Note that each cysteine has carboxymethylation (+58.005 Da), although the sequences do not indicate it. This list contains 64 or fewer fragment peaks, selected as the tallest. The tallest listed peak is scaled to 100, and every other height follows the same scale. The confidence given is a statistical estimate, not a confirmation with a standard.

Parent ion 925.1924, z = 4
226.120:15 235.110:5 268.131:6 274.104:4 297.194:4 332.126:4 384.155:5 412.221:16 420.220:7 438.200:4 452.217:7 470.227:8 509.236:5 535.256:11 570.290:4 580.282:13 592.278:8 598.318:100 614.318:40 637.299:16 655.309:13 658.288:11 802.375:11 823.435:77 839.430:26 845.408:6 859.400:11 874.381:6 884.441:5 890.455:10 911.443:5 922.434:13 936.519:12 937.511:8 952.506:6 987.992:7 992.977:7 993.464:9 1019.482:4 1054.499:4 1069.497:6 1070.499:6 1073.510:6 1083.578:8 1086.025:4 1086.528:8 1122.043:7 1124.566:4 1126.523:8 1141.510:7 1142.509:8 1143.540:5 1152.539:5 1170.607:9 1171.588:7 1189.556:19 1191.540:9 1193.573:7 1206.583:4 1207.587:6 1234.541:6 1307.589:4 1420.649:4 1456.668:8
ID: TGDAGPVGPP(ox)GPP(ox)GPP(ox)GP(ox)PGPPSGGFDFSFLPQPPQEK [outside chance, 35%]
Observed mass: 3696.740 Da
Fragment assignments:
226.120 15 PQ internal
235.110 5 FS internal
268.131 6 GPP(ox) internal
274.104 4 b(3)+
297.194 4 n/a
332.126 4 n/a
384.155 5 b(5)-H2O+
412.221 16 y(7)++
420.220 7 n/a
438.200 4 P(ox)GPP(ox)G internal
452.217 7 PPQE internal
470.227 8 n/a
509.236 5 n/a
535.256 11 PP(ox)GPP(ox)G internal
570.290 4 n/a
580.282 13 b(7)-H2O+
592.278 8 n/a
598.318 100 y(5)+
614.318 40 n/a
637.299 16 b(8)-H2O+
655.309 13 b(8)+
658.288 11 n/a
802.375 11 n/a
823.435 77 y(7)+
839.430 26 n/a
845.408 6 n/a
859.400 11 n/a
874.381 6 n/a
884.441 5 n/a
890.455 10 n/a
911.443 5 n/a
922.434 13 b(11)+
936.519 12 y(8)+
937.511 8 n/a
952.506 6 n/a
987.992 7 y(18)++
992.977 7 n/a
993.464 9 n/a
1019.482 4 b(12)+
1054.499 4 n/a
1069.497 6 n/a
1070.499 6 n/a
1073.510 6 n/a
1083.578 8 y(9)+
1086.025 4 n/a
1086.528 8 n/a
1122.043 7 n/a
1124.566 4 n/a
1126.523 8 n/a
1141.510 7 n/a
1142.509 8 n/a
1143.540 5 n/a
1152.539 5 n/a
1170.607 9 y(10)+
1171.588 7 n/a
1189.556 19 b(14)+
1191.540 9 n/a
1193.573 7 n/a
1206.583 4 y(23)++
1207.587 6 n/a
1234.541 6 n/a
1307.589 4 n/a
1420.649 4 n/a
1456.668 8 b(17)+

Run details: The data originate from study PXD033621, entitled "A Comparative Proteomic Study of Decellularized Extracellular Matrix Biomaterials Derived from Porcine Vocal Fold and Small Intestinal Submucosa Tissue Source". The sample was obtained from Sus scrofa. Proteins were proteolysed with trypsin. Spectra were acquired on Orbitrap Fusion.